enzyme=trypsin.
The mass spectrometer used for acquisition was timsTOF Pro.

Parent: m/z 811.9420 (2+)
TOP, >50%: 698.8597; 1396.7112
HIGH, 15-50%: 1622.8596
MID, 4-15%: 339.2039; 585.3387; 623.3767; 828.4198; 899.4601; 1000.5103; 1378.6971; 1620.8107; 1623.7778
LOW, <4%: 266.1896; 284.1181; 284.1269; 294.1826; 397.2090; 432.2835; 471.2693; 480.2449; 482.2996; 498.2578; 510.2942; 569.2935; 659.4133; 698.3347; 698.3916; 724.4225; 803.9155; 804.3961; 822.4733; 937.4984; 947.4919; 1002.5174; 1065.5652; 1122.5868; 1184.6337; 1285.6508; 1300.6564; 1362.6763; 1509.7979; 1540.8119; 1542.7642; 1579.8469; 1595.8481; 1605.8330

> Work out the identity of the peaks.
{"1396.7112": "y13", "698.8597": "y13 2+", "1000.5103": "y9", "899.4601": "y8", "1378.6971": "y13-H2O", "585.3387": "y5", "828.4198": "y7", "623.3767": "b6", "397.2090": "int. IPDA", "510.2942": "b5", "1509.7979": "y14", "284.1269": "int. PDA", "498.2578": "int. PDALT", "569.2935": "int. PDALTA", "724.4225": "b7", "482.2996": "a5", "1184.6337": "y11"}

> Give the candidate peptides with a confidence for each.
LIPDALTAENPNQVK, 99%

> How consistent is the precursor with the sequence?
A theoretical m/z of 811.9410 puts the error at +1.2 ppm.